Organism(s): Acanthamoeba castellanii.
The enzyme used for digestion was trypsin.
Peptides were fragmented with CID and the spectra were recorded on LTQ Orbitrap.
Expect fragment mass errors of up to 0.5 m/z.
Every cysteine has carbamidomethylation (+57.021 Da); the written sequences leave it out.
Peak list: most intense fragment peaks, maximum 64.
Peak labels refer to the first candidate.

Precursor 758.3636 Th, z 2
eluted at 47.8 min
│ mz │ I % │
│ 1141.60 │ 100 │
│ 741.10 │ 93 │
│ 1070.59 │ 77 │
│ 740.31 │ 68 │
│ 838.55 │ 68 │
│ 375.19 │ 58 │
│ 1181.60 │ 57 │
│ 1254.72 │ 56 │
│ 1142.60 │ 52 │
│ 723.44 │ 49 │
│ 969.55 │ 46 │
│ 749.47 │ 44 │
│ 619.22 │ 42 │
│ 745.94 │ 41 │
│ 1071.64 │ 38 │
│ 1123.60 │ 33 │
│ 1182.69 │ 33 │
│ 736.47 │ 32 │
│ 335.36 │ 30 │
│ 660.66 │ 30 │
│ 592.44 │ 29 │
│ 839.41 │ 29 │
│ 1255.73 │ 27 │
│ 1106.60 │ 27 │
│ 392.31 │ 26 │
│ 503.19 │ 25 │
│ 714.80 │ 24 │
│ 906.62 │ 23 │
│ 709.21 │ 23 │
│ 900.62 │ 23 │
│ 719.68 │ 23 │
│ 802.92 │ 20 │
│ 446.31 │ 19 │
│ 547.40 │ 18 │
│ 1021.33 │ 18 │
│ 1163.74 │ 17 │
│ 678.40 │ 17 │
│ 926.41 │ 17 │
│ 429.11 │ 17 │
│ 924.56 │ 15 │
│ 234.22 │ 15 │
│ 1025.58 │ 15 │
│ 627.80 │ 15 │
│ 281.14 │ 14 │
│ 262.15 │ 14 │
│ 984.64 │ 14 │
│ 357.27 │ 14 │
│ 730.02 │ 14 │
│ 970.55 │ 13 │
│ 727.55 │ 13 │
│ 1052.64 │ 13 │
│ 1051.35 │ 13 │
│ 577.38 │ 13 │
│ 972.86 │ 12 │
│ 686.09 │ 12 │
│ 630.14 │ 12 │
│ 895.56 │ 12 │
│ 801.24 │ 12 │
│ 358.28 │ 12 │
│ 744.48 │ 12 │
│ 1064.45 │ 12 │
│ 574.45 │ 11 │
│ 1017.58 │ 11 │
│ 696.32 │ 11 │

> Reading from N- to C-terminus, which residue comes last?
Lysine, written K.

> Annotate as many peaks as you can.
335.36 is y3+ +STK; 392.31 is y4+ +G; 592.44 is y6+ +TV; 723.44 is y7+ +M; 838.55 is y8+ +D; 969.55 is y9+ +M; 1070.59 is y10+ +T; 1141.60 is y11+ +A; 1254.72 is y12+ +I; 262.15 is b2+ +NF; 375.19 is b3+ +I; 446.31 is b4+ +A; 547.40 is b5+ +T; 678.40 is b6+ +M; 924.56 is b8+ +DM; 1025.58 is b9+ +T; 1181.60 is b11+ +VG; 574.45 is y6-H2O+; 357.27 is b3-H2O+; 1106.60 is b10-H2O+; 234.22 is a2+; 749.47 is precursor-H2O++; 839.41 is y8+ isotope; 970.55 is y9+ isotope; 1071.64 is y10+ isotope; 1142.60 is y11+ isotope; 1182.69 is b11+ isotope; 1255.73 is y12+ isotope

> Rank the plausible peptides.
NFIATMDMTVGSTK
Match probability: 0.99
Alternative assignments: none found

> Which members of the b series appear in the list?
b2, b3, b4, b5, b6, b8, b9 and b11.